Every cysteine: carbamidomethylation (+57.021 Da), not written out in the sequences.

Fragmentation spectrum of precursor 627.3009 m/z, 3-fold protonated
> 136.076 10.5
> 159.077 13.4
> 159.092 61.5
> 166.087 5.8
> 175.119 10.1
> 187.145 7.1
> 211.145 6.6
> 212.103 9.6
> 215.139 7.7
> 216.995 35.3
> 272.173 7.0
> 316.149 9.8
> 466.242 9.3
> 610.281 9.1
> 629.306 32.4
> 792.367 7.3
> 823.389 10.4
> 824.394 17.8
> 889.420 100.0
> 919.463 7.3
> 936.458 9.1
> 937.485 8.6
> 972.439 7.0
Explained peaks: 136.076 is immonium Y | 159.077 is b_2 | 175.119 is y_1 | 212.103 is b_3-H2O | 466.242 is y_4 | 629.306 is y_5 | 792.367 is y_6 | 889.420 is y_7
Possible peptides:
1. ASAETVSVVM[+15.9949]PYYGYAR	high, 90%
Calculated monoisotopic mass: 1878.8822 Da; Mass error: -0.7 ppm; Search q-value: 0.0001; Protein: Ribose-phosphate pyrophosphokinase 1 (prs1, Q8DWM2); Protein's organism: Streptococcus mutans; Order not shown by the fragments: A1-S2, A3-M10, G14-A16

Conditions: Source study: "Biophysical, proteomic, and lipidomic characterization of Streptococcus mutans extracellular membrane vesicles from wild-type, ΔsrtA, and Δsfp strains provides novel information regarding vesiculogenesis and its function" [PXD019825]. The specimen is from Streptococcus mutans serotype C. Recorded for this sample: material: cytoplasmic membrane; medium: Terleckyj defined medium; genotype: sfp deletion. The proteins underwent trypsin digestion. The mass spectrometer used for acquisition was Q Exactive HF.